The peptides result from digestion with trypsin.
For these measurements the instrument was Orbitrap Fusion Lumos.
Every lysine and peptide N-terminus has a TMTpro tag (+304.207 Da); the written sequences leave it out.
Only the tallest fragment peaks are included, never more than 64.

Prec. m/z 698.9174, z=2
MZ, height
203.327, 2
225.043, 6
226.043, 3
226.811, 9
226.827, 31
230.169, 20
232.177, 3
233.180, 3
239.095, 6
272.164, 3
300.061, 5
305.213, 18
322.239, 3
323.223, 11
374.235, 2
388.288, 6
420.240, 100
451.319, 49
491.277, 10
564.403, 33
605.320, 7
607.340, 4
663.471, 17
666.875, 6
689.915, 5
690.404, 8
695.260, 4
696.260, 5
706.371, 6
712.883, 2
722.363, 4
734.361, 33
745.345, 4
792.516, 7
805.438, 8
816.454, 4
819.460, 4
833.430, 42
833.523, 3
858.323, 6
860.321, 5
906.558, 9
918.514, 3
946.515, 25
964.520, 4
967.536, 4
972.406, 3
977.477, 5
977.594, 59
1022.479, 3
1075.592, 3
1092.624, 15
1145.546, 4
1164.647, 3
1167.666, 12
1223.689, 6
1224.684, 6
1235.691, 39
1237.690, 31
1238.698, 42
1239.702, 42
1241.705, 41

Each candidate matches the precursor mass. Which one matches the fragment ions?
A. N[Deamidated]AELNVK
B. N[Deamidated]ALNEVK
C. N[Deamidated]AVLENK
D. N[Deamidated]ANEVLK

Option D, N[Deamidated]ANEVLK. Counting the matched b and y ions gives 6 for A, 6 for B, 6 for C and 12 for D.

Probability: 99%
Marked peaks:
305.213: cleaved tag
420.240: b1
451.319: y1
491.277: b2
564.403: y2
605.320: b3
663.471: y3
689.915: precursor-H2O^2
690.404: precursor-NH3^2
706.371: a4
734.361: b4
792.516: y4
805.438: a5
833.430: b5
906.558: y5
918.514: a6
946.515: b6
977.594: y6